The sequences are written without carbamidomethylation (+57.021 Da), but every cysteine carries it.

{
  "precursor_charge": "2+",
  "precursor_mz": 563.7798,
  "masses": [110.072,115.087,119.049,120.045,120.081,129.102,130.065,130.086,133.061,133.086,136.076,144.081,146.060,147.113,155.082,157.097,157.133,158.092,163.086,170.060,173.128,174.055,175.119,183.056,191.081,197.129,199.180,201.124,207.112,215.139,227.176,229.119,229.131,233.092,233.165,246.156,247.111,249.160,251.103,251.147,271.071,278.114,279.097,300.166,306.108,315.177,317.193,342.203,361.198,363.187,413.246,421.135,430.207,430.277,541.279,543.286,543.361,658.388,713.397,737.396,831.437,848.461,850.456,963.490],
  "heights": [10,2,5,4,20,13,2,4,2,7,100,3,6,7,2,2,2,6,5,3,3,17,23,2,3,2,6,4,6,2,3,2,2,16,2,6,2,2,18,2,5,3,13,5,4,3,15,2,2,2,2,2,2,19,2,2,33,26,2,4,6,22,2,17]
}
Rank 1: YDW[Trp->Kynurenin]DLLAAR
Probability correct: 0.90
Not ruled out: none close
Mods: oxidation to kynurenine on W3
Molecular formula: C51H75N13O16
Mass error: -0.4 ppm
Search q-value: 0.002
Explained peaks:
- 136.08: imm. Y
- 158.09: y1-NH3
- 175.12: y1
- 199.18: internal LL-CO
- 201.12: internal DL-CO
- 227.18: internal LL
- 229.12: internal DL
- 229.13: y2-NH3
- 246.16: y2
- 251.10: a2
- 278.11: internal DW[Trp->Kynurenin]-CO
- 279.10: b2
- 300.17: y3-NH3
- 306.11: internal DW[Trp->Kynurenin]
- 317.19: y3
- 342.20: internal DLL
- 413.25: y4-NH3
- 421.14: internal DW[Trp->Kynurenin]D
- 430.28: y4
- 543.36: y5
- 658.39: y6
- 831.44: y7-NH3
- 848.46: y7
- 963.49: y8

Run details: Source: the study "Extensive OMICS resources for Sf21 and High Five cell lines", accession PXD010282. The study covers Spodoptera frugiperda and Trichoplusia ni. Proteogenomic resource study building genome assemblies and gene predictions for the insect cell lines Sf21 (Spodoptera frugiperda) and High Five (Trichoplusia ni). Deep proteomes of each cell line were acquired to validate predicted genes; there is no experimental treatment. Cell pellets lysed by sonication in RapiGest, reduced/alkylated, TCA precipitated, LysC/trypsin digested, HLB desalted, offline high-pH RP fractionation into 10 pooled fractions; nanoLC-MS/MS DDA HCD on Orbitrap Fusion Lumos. Sample details: strain: Sf21; material: cells; extract: tryptic peptides, high pH reversed-phase prefractionated; method: MaxQuant Andromeda peak list, HCD FTMS. The sample was digested using trypsin. Multiply charged fragments may be listed at their singly charged m/z, since the data were charge-deconvoluted.